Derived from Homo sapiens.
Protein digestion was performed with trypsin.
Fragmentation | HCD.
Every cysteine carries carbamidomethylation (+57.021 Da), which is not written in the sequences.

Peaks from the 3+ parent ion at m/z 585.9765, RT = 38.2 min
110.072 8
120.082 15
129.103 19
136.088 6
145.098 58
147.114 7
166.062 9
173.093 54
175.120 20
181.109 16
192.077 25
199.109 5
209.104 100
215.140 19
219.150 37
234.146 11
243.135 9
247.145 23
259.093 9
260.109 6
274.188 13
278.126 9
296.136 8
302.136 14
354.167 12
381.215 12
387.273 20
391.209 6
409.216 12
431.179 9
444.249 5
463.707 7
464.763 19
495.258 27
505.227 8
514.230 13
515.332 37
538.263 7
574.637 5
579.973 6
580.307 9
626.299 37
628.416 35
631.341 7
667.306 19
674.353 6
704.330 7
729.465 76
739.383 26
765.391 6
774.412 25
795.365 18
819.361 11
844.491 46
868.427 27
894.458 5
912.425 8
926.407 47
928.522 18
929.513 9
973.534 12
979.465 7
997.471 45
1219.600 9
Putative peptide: AHSIKDMEN[+0.9840]TLQLVR
How sure: 99%
PTMs: deamidation on N9; Elemental formula: C74H126N22O25S; Bonds covered: 12 of 14; Source protein: ATP-dependent (S)-NAD(P)H-hydrate dehydratase (NAXD, Q8IW45); Protein positions: 44-58; Organism: Homo sapiens; Observed mass: 1754.908 Da
Explained peaks: imm H = 110.072, y1 = 175.120, a2 = 181.109, b2 = 209.104, internal TL = 215.140, y2 = 274.188, b3-H2O = 278.126, b3 = 296.136, y3 = 387.273, b4-H2O = 391.209, b4 = 409.216, internal SIKD = 444.249, b9-H2O(2+) = 505.227, b9(2+) = 514.230, y4 = 515.332, prec-H2O(3+) = 579.973, prec-H2O(3+)+i = 580.307, y5 = 628.416, y11(2+) = 674.353, y6 = 729.465, y13(2+) = 774.412, y7 = 844.491, b8 = 912.425, y8 = 973.534, y10 = 1219.600